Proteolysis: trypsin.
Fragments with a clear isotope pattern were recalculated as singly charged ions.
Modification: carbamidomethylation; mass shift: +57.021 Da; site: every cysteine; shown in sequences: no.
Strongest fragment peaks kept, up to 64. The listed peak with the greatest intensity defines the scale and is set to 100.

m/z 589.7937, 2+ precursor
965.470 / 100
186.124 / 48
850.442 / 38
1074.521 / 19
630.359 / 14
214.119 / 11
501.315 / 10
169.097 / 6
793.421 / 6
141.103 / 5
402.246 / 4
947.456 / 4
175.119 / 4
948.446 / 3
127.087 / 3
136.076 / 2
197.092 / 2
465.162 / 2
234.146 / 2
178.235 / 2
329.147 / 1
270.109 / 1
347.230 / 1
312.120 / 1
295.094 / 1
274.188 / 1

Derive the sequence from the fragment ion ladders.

The precursor, m/z 589.7937 with charge state 2+, has neutral mass 1177.573 Da.

y series (read from the C-terminus; start 19.018, water plus a proton):
y1 175.119: +156.101 = R
y2 274.188: +99.069 = V
y3 402.246: +128.058 = Q
y4 501.315: +99.069 = V
y5 630.359: +129.044 = E
y6 793.421: +163.062 = Y
y7 850.442: +57.021 = G
y8 965.470: +115.028 = D
Gap from the last y ion to MH+: 213.11 = perhaps G + R, or N + V (order unknown)

Take a proton (1.007) as the start and read the b series from the N-terminus:
b2 214.119: +213.112 = perhaps G + R, or N + V (order unknown)
b3 329.147: +115.028 = D

Reading, N- to C-terminus: (213.112 Da)DGYEVQVR (unresolved stretches are given as masses).

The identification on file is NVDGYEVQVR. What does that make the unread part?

213.112 = NV (calculated 213.111)
Peptide mass: 1177.573 Da (calculated).

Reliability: confident
Labelled peaks: {"175.119": "y1", "274.188": "y2", "402.246": "y3", "501.315": "y4", "630.359": "y5", "793.421": "y6", "850.442": "y7", "965.470": "y8", "214.119": "b2", "329.147": "b3", "947.456": "y8-H2O", "948.446": "y8-NH3", "197.092": "b2-NH3", "312.120": "b3-NH3", "186.124": "a2", "465.162": "DGYE internal", "136.076": "immonium Y"}